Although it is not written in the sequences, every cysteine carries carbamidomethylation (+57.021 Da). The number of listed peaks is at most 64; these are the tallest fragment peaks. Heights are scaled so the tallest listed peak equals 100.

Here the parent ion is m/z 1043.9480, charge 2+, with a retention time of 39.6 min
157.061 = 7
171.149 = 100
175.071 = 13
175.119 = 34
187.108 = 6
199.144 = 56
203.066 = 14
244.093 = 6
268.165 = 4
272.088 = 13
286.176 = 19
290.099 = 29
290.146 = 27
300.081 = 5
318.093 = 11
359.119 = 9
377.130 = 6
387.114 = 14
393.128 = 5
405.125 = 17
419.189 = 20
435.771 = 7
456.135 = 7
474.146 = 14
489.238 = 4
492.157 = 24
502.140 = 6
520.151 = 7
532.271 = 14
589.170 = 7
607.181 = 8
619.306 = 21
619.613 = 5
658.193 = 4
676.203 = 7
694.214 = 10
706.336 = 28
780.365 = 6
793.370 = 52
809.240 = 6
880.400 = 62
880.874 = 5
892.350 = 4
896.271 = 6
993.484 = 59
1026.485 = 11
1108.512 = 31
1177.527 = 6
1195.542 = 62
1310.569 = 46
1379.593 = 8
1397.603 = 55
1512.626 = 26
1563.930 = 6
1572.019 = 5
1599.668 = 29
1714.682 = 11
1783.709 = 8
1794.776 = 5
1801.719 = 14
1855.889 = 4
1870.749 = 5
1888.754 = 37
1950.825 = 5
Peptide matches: {"VVSSDSDSDSDLSSSSLEDR": 0.99}
Modified residues: none
Monoisotopic mass: 2085.8822 Da
Precursor mass error: -0.4 ppm
Cleavages seen: 18 of 19
Protein match: Rab effector Noc2 (RPH3AL, Q9UNE2)
Location: 205-224
Neutral mass: 2085.881 Da
Order not fixed by the main ion series: none
Assignments: 157.061 = internal SS-H2O, 171.149 = a2, 175.071 = internal SS, 175.119 = y1, 187.108 = internal VS, 199.144 = b2, 203.066 = internal SD, 268.165 = b3-H2O, 272.088 = internal SSD-H2O, 286.176 = b3, 290.099 = internal SSD, 290.146 = y2, 300.081 = internal DSD-H2O, 318.093 = internal DSD, 377.130 = internal SSDS, 405.125 = internal SDSD, 419.189 = y3, 532.271 = y4, 619.306 = y5, 706.336 = y6, 793.370 = y7, 880.400 = y8, 892.350 = b9, 993.484 = y9, 1108.512 = y10, 1177.527 = y11-H2O, 1195.542 = y11, 1310.569 = y12, 1379.593 = y13-H2O, 1397.603 = y13, 1512.626 = y14, 1599.668 = y15, 1714.682 = y16, 1783.709 = y17-H2O, 1801.719 = y17, 1870.749 = y18-H2O, 1888.754 = y18

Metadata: organism=Homo sapiens. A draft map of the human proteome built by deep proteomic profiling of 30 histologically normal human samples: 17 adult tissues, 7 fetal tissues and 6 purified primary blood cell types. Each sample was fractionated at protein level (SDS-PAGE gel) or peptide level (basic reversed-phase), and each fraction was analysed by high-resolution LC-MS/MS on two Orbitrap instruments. Sample details: clinical group: histologically normal; time: adult; material: pancreas; extract: basic reversed-phase peptide fractionation; method: basic reversed-phase fractionation, LTQ Orbitrap Elite; fraction: 14. The protease used was trypsin. Fragmentation method: HCD.